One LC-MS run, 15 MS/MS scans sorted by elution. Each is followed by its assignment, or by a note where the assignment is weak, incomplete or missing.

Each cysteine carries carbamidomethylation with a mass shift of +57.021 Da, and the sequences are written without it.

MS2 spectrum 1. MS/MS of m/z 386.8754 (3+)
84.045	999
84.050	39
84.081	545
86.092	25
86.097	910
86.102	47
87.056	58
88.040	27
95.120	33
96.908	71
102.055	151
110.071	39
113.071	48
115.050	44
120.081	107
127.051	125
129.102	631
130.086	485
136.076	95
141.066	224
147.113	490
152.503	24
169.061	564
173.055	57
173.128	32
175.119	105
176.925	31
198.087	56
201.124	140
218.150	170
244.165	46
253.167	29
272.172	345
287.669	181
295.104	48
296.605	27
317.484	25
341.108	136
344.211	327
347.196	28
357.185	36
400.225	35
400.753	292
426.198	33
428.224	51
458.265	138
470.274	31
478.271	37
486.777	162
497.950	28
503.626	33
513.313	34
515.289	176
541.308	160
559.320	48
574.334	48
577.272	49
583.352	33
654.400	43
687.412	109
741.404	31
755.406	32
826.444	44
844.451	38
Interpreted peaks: Imm-E-H2O 84.045, Imm-L/I 86.097, y1-H2O 129.102, b2-H2O 169.061, Imm-K-NH3 84.081, y1 147.113, y1-NH3 130.086, y6++ 344.211, y7++ 400.753, y5++ 287.669, y10++ 515.289, y2 218.150, y9++ 486.777, a1 102.055, y2-NH3 201.124, y8++ 458.265, b4-H2O 341.108, y6 687.412, internal GG-CO 87.056, internal GD 173.055, internal REAA 428.224, y5 574.334, internal GG 115.050, internal REA 357.185, internal IREA 470.274, Imm-D 88.040
Matches:
1. EGGDIIREAAK (confidence 99%)
Formula: C48H83N15O18 | Theoretical neutral mass: 1157.6041 Da | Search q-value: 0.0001 | Neutral mass: 1157.604 Da | Order not shown by the fragments: R7-A9

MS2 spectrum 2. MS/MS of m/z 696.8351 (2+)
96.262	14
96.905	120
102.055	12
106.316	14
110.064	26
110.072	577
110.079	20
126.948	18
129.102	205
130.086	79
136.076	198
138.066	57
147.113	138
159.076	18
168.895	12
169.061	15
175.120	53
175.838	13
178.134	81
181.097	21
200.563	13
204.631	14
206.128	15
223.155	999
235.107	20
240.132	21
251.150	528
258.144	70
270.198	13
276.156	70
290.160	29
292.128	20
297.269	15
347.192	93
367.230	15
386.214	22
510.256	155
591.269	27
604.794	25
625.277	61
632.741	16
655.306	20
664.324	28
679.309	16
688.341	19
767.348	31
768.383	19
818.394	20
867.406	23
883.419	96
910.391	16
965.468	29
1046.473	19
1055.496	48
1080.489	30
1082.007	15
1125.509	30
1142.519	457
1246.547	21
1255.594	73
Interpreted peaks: a2 223.155, Imm-H 110.072, b2 251.150, y10 1142.519, y1-H2O 129.102, Imm-Y 136.076, y4 510.256, y1 147.113, b8 883.419, y3 347.192, y1-NH3 130.086, y11 1255.594, y2-H2O 258.144, y2 276.156, y5 625.277, y9 1055.496, y10-NH3 1125.509, y7 867.406, b11 1246.547, internal YA 235.107, b6 655.306, b9 1046.473, b7 768.383, Imm-E 102.055
Matches:
1. HISSTEIDYAEK (confidence 99%)
Formula: C60H93N15O23 | Theoretical neutral mass: 1391.6569 Da | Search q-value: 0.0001 | Neutral mass: 1391.656 Da | Order not shown by the fragments: S4-T5

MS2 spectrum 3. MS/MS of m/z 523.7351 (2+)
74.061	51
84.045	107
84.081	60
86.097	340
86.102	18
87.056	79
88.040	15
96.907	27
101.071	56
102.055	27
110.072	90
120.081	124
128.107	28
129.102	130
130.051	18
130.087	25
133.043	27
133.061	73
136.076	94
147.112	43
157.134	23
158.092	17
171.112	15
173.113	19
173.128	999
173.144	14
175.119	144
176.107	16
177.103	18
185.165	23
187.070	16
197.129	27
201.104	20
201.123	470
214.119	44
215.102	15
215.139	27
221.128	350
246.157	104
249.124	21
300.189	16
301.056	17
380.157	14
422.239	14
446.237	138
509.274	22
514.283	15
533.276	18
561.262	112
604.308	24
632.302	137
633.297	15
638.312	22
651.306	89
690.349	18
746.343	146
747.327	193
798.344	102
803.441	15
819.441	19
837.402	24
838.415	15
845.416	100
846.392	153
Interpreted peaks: a2 221.128, y1-H2O 129.102, Imm-F 120.081, Imm-E-H2O 84.045, y6 798.344, Imm-K-NH3 84.081, Imm-Q 101.071, a1 74.061, y1 147.112, Imm-E 102.055, Imm-C(cam) 133.043, y1-NH3 130.087, y4 509.274, y5 638.312, b2 249.124, y3 422.239
Matches:
1. TFCESFQK (confidence 90%)
Formula: C46H67N11O15S | Theoretical neutral mass: 1045.4539 Da | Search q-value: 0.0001 | Neutral mass: 1045.456 Da | Order not shown by the fragments: T1-F2, F6-Q7
Looks chimeric with: SIVNADAEAR [z=2] - y1 175.119, b2 201.123, y2 246.157, b3 300.189, y4 446.237, y5 561.262, y6 632.302, y7 746.343

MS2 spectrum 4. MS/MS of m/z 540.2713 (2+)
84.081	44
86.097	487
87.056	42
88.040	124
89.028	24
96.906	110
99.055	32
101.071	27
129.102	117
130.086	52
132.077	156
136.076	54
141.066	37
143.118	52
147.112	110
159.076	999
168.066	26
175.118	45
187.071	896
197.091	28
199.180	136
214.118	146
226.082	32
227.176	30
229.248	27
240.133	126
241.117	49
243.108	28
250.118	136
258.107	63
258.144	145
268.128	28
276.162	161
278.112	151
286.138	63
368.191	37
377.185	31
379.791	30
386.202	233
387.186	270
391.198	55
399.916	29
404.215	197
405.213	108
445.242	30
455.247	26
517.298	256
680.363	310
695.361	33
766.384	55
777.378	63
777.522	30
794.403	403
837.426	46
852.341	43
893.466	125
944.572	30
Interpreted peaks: a2 159.076, b2 187.071, Imm-L/I 86.097, y6 794.403, y5 680.363, y3-NH3 387.186, y4 517.298, y3-H2O 386.202, y3 404.215, internal NY 278.112, internal VN 214.118, a3 258.144, internal NY-CO 250.118, y7 893.466, a1 88.040, y1-H2O 129.102, y1 147.112, internal YIQ 405.213, b3 286.138, y6-NH3 777.378, internal QE 258.107, internal NYI 391.198, Imm-Y 136.076, y1-NH3 130.086, Imm-K-NH3 84.081, Imm-N 87.056, b3-H2O 268.128, Imm-Q 101.071
Matches:
1. DAVNYIQEK (confidence 99%)
Formula: C47H74N12O17 | Theoretical neutral mass: 1078.5295 Da | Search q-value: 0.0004 | Neutral mass: 1078.528 Da | Order not shown by the fragments: D1-A2, Q7-E8

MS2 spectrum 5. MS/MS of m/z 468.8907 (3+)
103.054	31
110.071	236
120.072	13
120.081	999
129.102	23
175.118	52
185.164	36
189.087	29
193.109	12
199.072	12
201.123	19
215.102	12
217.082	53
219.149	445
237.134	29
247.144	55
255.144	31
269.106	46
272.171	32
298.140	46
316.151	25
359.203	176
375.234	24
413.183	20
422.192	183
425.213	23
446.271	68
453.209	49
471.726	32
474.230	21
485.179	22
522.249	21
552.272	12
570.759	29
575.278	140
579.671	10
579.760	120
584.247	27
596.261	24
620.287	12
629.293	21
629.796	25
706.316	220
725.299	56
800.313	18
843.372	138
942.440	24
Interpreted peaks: Imm-F 120.081, a2 219.149, Imm-H 110.071, y6 706.316, y7++ 422.192, y7 843.372, y10++ 579.760, b2 247.144, internal DT 217.082, y1 175.118, internal DTVH 453.209, internal VDT-H2O 298.140, y2 272.171, y8++ 471.726, y2-NH3 255.144, internal DT-CO 189.087, y10-H2O++ 570.759, internal VH 237.134, internal VDT 316.151, y11++ 13C 629.796, y8 942.440, y9++ 522.249, y11++ 629.293, y7-H2O++ 413.183, internal TV 201.123, internal VD 215.102, y11-H2O++ 620.287, internal DT-H2O 199.072
Matches:
1. FVDTVHM(ox)TDAPR (confidence 65%)
2. FVDTVHMTDAP(ox)R (confidence 35%)
Neutral mass: 1403.650 Da

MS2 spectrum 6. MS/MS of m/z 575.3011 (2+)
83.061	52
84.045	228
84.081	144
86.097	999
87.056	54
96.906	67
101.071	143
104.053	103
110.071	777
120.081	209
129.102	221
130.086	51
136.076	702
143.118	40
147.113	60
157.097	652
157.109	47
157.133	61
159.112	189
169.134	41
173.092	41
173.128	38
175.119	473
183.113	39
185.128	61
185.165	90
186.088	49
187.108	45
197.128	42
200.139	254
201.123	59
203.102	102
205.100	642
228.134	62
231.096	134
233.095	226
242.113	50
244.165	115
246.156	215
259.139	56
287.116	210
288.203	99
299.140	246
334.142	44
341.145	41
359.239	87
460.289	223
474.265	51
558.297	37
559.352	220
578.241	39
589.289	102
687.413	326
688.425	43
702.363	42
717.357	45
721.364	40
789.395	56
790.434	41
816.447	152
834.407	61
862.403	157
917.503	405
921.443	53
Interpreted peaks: Imm-L/I 86.097, a2 205.100, y1 175.119, y8 917.503, y6 687.413, Imm-E-H2O 84.045, b2 233.095, y4 460.289, y5 559.352, b8 862.403, y7 816.447, Imm-Q 101.071, Imm-M 104.053, y2 288.203, y3 359.239, y1-H2O 157.109, b3 334.142
Matches:
1. TMTEQVTALR (confidence 99%)
Formula: C47H84N14O17S | Theoretical neutral mass: 1148.5860 Da | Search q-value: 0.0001 | Neutral mass: 1148.588 Da | Order not shown by the fragments: T1-M2

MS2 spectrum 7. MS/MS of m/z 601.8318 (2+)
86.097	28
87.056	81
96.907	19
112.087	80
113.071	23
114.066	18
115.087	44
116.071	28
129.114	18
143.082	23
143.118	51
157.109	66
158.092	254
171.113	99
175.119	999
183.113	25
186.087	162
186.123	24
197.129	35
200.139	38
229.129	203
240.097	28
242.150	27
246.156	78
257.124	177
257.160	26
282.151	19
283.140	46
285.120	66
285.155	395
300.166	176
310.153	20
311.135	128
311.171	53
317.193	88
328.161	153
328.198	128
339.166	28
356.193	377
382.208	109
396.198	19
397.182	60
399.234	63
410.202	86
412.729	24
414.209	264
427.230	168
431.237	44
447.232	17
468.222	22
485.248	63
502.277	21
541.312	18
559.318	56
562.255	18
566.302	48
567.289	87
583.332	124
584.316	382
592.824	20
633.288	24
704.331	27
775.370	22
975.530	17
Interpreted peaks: a2 200.139, Imm-L/I 86.097, precursor-H2O++ 592.824, y10 975.530
Matches:
1. QVAMQATLAAAK (confidence 50%)
2. QVAQMATLAAAK (confidence 5%)
Neutral mass: 1201.649 Da

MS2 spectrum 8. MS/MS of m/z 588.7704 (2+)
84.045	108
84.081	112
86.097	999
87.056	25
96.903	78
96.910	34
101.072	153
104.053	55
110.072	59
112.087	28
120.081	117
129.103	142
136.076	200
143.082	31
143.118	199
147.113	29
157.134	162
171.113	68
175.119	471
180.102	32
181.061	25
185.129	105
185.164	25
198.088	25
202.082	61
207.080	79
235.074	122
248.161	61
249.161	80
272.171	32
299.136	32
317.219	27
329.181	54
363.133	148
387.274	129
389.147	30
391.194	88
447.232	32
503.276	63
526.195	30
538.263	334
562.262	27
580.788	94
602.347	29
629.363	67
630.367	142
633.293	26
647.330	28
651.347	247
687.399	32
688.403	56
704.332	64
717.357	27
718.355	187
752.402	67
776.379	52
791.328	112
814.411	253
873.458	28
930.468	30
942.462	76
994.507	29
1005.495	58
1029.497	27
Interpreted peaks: Imm-L/I 86.097, y1 175.119, y4 538.263, y6 814.411, y5 651.347, Imm-Y 136.076, Imm-Q 101.072, b3 363.133, b2 235.074, Imm-F 120.081, Imm-Q-NH3 84.045, y3 391.194, a2 207.080, y7 942.462, Imm-M 104.053, b3-CH4SO 299.136, b4 526.195, Imm-R-NH3 112.087, y8 1029.497
Matches:
1. M(ox)SQYIFTDR (confidence 99%)
Formula: C51H77N13O17S | Theoretical neutral mass: 1175.5281 Da | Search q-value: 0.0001 | Neutral mass: 1175.526 Da | Order not shown by the fragments: T7-D8

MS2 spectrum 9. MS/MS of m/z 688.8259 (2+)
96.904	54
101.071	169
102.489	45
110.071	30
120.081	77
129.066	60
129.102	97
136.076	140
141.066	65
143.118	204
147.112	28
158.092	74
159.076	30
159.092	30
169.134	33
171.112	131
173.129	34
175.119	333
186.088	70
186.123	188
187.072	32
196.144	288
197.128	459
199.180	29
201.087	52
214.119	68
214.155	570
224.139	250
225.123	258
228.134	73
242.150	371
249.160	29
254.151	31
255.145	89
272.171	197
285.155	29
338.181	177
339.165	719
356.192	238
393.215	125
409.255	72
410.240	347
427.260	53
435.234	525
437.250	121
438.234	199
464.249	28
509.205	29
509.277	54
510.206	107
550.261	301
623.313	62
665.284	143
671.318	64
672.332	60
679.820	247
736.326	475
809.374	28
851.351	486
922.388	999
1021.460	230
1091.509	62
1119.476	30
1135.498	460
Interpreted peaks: y8 922.388, b3-NH3 339.165, a2 214.155, y3 435.234, y7 851.351, y6 736.326, y10 1135.498, b2 242.150, y1 175.119, y4 550.261, b2-NH3 225.123, b2-H2O 224.139, precursor-H2O++ 679.820, b3 356.192, y9 1021.460, internal VA-CO 143.118, b4-NH3 438.234, y2 272.171, internal NV-CO 186.123, b3-H2O 338.181, a1 101.071, y5 665.284, Imm-Y 136.076, internal VA 171.112, b4-H2O 437.250, y2-NH3 255.145, y1-NH3 158.092, internal LN 228.134, internal NV 214.119, b6-H2O 623.313, internal AD 187.072, internal AD-CO 159.076, internal NVA 285.155, b8-H2O 809.374
Matches:
1. QLNVADADDYPR (confidence 99%)
Formula: C58H89N17O22 | Theoretical neutral mass: 1375.6368 Da | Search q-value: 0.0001 | Neutral mass: 1375.637 Da | Order not shown by the fragments: Q1-L2

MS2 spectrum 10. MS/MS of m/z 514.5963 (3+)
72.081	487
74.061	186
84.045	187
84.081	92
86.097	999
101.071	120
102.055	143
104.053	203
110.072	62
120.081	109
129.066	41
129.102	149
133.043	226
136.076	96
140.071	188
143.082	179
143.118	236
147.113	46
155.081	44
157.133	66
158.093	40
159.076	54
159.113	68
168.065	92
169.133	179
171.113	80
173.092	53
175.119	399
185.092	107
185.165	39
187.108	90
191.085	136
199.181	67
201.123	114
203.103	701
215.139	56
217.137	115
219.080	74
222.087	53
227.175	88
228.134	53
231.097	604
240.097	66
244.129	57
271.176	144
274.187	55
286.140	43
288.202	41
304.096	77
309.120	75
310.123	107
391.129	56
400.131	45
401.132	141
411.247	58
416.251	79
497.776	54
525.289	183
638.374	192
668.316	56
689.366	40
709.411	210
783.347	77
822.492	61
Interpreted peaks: Imm-L/I 86.097, a2 203.103, b2 231.097, Imm-V 72.081, y1 175.119, y6 709.411, Imm-M 104.053, y5 638.374, Imm-E-H2O 84.045, a1 74.061, y4 525.289, Imm-E 102.055, internal SM-CO 191.085, internal VS 187.108, internal MGD 304.096, internal SM 219.080, internal VS-CO 159.113, Imm-H 110.072, y7 822.492, y3 411.247, internal SMGD 391.129, y2 274.187, y9++ 497.776, internal IN 228.134, internal GDL 286.140, y1-NH3 158.093
Matches:
1. TEVSMGDLAINHVR (confidence 99%)
Formula: C64H108N20O22S | Theoretical neutral mass: 1540.7668 Da | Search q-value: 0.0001 | Neutral mass: 1540.767 Da | Order not shown by the fragments: T1-E2, V3-M5, G6-D7

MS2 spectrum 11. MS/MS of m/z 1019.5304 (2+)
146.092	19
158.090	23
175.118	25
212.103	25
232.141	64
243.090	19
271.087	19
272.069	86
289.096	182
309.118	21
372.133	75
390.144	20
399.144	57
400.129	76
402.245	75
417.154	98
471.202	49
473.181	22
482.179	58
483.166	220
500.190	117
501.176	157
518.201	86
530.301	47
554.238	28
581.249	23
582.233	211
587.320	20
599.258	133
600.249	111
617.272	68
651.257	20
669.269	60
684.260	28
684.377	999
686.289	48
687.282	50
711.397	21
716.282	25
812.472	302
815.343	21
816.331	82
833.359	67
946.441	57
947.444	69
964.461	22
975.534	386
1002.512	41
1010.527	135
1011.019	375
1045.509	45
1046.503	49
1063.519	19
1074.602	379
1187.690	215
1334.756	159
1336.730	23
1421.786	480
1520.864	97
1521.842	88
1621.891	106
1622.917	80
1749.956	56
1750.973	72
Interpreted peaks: y7 684.377, y13 1421.786, y9 975.534, y10 1074.602, precursor-NH3++ 1011.019, y8 812.472, y11 1187.690, b2 289.096, y12 1334.756, b4-NH3 501.176, precursor-H2O++ 1010.527, b5-H2O 599.258, b4-H2O 500.190, b5-NH3 600.249, y15 1621.891, b3 417.154, y14 1520.864, b4 518.201, b2-NH3 272.069, b3-NH3 400.129, y4 402.245, internal CQT-H2O 372.133, y16 13C 1750.973, b5 617.272, b7-H2O 833.359, y2 232.141, b3-H2O 399.144, b8-H2O 946.441, y16 1749.956, b6-NH3 687.282, b9-NH3 1046.503, b6-H2O 686.289, y5 530.301, b9-H2O 1045.509, y1 175.118, y1-NH3 158.090, b8 964.461, y13++ 711.397, y6 587.320, internal CQT 390.144, b2-H2O 271.087, b9 1063.519
Matches:
1. QCQTVSFIVYKPGQGIGR (confidence 99%)
Formula: C90H144N26O26S | Theoretical neutral mass: 2037.0466 Da | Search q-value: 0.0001 | Neutral mass: 2037.046 Da | Order not shown by the fragments: Q1-C2, G15-I16

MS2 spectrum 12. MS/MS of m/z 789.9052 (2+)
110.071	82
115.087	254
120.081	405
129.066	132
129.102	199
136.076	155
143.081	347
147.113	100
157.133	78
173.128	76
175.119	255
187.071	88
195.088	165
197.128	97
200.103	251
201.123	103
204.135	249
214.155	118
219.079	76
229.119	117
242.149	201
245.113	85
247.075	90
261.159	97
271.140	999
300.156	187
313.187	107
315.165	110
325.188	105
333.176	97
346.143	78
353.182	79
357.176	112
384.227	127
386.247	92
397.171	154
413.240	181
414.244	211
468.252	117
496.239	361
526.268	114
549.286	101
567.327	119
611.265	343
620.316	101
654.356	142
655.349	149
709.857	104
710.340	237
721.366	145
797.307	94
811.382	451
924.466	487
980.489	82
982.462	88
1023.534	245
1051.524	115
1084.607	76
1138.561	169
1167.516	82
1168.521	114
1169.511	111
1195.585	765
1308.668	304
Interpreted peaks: b3 271.140, y11 1195.585, y8 924.466, y7 811.382, y4 496.239, b2 143.081, y5 611.265, y12 1308.668, a2 115.087, internal AQ 200.103, y2 204.135, y9 1023.534, y6 710.340, internal QL 242.149, y1-H2O 129.102, y10 1138.561, Imm-Y 136.076, b4 384.227, internal QL-CO 214.155, y3-H2O 315.165, internal AQL 313.187, y13-H2O++ 709.857, internal TV 201.123, y1 147.113, y3 333.176, internal EG 187.071, internal TV-CO 173.128
Matches:
1. AAQLGDVLTVDYEGK (confidence 99%)
Formula: C69H111N17O25 | Theoretical neutral mass: 1577.7937 Da | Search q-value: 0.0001 | Neutral mass: 1577.796 Da | Order not shown by the fragments: none

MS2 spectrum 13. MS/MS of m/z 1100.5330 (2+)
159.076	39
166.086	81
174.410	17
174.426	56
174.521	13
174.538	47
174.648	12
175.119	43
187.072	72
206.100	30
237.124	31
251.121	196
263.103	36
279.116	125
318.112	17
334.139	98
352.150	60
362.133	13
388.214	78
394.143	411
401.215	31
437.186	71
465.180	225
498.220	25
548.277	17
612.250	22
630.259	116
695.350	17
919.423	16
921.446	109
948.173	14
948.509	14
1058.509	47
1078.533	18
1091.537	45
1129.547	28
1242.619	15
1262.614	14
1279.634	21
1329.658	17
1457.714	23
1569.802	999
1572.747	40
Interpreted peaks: y7 921.446, y8 1058.509, precursor-H2O++ 1091.537, y1 175.119, y13 1572.747, y3 401.215, y9 1129.547, b5-NH3 498.220, y12 1457.714, b12 1279.634, y5 695.350, y11 1329.658, y4 548.277, y10 1242.619, b12-NH3 1262.614
Matches:
1. QVTDAIDQSLAHPEFFPER (confidence 90%)
Formula: C98H146N26O32 | Theoretical neutral mass: 2199.0596 Da | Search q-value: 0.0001 | Neutral mass: 2199.051 Da | Order not shown by the fragments: Q1-I6, P13-E14, P17-E18

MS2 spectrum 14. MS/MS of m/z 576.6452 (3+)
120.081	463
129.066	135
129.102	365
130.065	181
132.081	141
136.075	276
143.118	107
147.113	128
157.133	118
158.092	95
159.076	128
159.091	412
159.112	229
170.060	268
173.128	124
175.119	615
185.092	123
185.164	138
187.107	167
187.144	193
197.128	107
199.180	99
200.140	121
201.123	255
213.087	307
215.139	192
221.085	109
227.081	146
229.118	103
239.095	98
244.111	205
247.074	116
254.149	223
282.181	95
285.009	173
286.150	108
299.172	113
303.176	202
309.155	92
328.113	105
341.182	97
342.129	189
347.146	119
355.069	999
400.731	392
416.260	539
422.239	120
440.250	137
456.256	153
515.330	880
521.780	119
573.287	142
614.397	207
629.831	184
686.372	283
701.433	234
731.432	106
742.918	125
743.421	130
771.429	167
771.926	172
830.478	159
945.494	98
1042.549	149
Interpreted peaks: y1 175.119, b7 686.372, b3-H2O 254.149, y2 303.176, y9 1042.549, b5-H2O 440.250, b2 159.076, y9++ 521.780, y2-NH3 286.150, y8 945.494, b4-H2O 341.182, y1-NH3 158.092
Matches:
1. GTLSVLDPEESVVVQR (confidence 90%)
Formula: C74H126N20O27 | Theoretical neutral mass: 1726.9101 Da | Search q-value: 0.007 | Neutral mass: 1726.914 Da | Order not shown by the fragments: G1-T2, L3-D7, E9-V14

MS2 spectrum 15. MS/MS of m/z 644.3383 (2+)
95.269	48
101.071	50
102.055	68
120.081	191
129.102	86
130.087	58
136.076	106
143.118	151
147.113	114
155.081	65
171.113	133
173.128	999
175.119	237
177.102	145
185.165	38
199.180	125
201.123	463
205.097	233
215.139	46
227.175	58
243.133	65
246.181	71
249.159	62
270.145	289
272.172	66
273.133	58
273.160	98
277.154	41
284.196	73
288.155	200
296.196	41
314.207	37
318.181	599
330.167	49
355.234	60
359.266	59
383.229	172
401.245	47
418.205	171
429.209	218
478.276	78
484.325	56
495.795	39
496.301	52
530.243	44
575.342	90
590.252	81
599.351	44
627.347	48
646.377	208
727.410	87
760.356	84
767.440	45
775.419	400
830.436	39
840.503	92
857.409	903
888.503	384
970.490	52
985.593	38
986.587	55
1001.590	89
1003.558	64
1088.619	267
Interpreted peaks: y9 857.409, b3 318.181, y1 175.119, b2 205.097, y9++ 429.209, Imm-F 120.081, y4 418.205, a2 177.102, y8 760.356, y6 590.252, y10 970.490
Matches:
1. GFILPGLGDAGDR (confidence 99%)
Formula: C57H90N16O18 | Theoretical neutral mass: 1286.6619 Da | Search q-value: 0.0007 | Neutral mass: 1286.662 Da | Order not shown by the fragments: G1-F2, G6-L7, G8-D9, A10-D12
Looks chimeric with: SLSLLEASELVK [z=2] - y1 147.113, b2 201.123, y2 246.181, b3 288.155, y3 359.266, y5 575.342, y6 646.377, y7 775.419, y8 888.503, y9 1001.590, y10 1088.619

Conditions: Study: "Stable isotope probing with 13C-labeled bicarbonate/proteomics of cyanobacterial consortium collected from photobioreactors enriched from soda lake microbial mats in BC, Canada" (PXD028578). The digestion used trypsin. Spectra from Q Exactive, fragmentation method HCD.